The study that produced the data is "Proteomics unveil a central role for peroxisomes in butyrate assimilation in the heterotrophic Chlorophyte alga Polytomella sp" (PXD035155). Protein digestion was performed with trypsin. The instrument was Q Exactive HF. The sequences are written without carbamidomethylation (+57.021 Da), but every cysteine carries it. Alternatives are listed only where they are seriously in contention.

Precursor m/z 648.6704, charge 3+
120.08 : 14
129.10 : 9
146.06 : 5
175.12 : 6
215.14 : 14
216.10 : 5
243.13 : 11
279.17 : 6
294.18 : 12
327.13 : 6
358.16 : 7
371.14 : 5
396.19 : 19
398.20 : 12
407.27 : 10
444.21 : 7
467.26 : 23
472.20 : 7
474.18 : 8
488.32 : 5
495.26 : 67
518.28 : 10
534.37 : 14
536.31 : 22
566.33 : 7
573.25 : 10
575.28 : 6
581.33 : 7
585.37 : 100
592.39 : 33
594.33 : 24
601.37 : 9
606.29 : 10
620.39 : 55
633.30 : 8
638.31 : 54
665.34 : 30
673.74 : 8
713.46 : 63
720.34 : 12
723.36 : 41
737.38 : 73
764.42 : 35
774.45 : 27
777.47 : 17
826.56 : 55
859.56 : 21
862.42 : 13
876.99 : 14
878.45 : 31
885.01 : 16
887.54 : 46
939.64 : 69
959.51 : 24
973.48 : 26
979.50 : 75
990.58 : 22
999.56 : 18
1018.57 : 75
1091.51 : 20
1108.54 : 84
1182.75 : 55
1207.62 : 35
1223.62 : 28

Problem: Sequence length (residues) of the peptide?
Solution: The peptide is 17 residues long.

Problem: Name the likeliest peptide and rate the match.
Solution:
#1 IEPPSNVVETNVEELFK - 99%

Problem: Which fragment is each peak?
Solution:
m/z 1108.54: y9
m/z 979.50: y8
m/z 737.38: b7
m/z 495.26: PPSNV internal
m/z 638.31: b6
m/z 764.42: y6
m/z 1207.62: y10
m/z 878.45: y7
m/z 665.34: y5
m/z 594.33: PPSNVV internal
m/z 536.31: y4
m/z 1091.51: y9-17
m/z 396.19: PPSN internal
m/z 215.14: a2
m/z 120.08: immonium F
m/z 720.34: b7-17
m/z 294.18: y2
m/z 398.20: PSNV internal
m/z 243.13: b2
m/z 407.27: y3
m/z 129.10: y1-18
m/z 444.21: VETN internal
m/z 472.20: NVEE internal
m/z 358.16: VEE internal

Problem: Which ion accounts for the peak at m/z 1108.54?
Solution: The peak at m/z 1108.54 comes from y9, that is, the last 9 residues (ETNVEELFK), charge 1+.